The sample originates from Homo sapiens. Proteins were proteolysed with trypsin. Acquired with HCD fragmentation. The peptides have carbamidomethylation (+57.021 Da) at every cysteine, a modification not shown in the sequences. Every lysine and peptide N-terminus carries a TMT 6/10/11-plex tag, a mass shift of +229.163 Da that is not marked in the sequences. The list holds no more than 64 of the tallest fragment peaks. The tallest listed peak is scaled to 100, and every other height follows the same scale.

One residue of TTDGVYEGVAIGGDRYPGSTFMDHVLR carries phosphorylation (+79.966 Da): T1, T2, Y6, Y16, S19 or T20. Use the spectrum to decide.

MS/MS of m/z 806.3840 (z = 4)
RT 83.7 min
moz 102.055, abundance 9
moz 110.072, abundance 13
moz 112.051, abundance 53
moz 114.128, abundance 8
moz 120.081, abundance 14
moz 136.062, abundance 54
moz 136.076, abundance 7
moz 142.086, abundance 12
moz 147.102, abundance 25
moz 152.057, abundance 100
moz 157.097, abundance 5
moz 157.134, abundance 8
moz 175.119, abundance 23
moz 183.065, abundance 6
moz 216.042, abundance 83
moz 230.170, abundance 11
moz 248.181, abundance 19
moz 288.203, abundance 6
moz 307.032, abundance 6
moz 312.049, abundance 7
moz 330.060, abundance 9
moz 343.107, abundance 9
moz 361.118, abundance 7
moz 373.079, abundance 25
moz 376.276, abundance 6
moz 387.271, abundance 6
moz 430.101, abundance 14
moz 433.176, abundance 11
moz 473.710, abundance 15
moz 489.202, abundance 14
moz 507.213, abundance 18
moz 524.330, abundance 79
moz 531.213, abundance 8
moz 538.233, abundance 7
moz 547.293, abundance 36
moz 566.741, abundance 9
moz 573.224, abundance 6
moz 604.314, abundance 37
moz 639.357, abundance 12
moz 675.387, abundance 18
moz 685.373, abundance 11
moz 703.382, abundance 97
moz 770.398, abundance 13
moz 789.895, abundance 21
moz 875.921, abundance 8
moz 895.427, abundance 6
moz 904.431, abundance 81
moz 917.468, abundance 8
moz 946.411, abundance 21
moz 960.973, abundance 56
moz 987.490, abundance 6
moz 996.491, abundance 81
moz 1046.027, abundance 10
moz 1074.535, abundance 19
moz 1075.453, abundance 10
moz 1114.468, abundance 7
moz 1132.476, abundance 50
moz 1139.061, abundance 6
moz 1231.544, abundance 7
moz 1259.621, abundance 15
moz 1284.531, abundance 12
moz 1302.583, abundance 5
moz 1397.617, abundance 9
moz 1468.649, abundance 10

The modification is on Y6: TTDGVY(+79.97)EGVAIGGDRYPGSTFMDHVLR. A modification at Y6 accounts for b3 at 547.293, b4 at 604.314 and b5 at 703.382, whereas one at T2 does not. Placement on Y6 fits b3 at 547.293, b4 at 604.314 and b5 at 703.382; placement on T1 does not. The evidence from y16²⁺ at 904.431, y17²⁺ at 960.973 and y18²⁺ at 996.491 fits Y6 and not Y16.

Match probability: 0.99
Peaks accounted for:
m/z 102.055: E immonium
m/z 110.072: H immonium
m/z 120.081: F immonium
m/z 136.076: Y immonium
m/z 157.097: internal GV
m/z 175.119: y1
m/z 216.042: Y(ph) immonium
m/z 230.170: tag ion
m/z 288.203: y2
m/z 343.107: internal VY(+79.97)
m/z 373.079: internal Y(+79.97)E
m/z 387.271: y3
m/z 430.101: internal Y(+79.97)EG
m/z 524.330: y4
m/z 547.293: b3
m/z 604.314: b4
m/z 639.357: y5
m/z 675.387: a5
m/z 685.373: b5-H2O
m/z 703.382: b5
m/z 770.398: y6
m/z 789.895: y13²⁺
m/z 875.921: y15²⁺
m/z 895.427: y16-H2O²⁺
m/z 904.431: y16²⁺
m/z 917.468: y7
m/z 946.411: b6
m/z 960.973: y17²⁺
m/z 987.490: y18-H2O²⁺
m/z 996.491: y18²⁺
m/z 1046.027: y19²⁺
m/z 1074.535: y20²⁺
m/z 1075.453: b7
m/z 1114.468: b8-H2O
m/z 1132.476: b8
m/z 1139.061: y21²⁺
m/z 1231.544: b9
m/z 1259.621: y11
m/z 1302.583: b10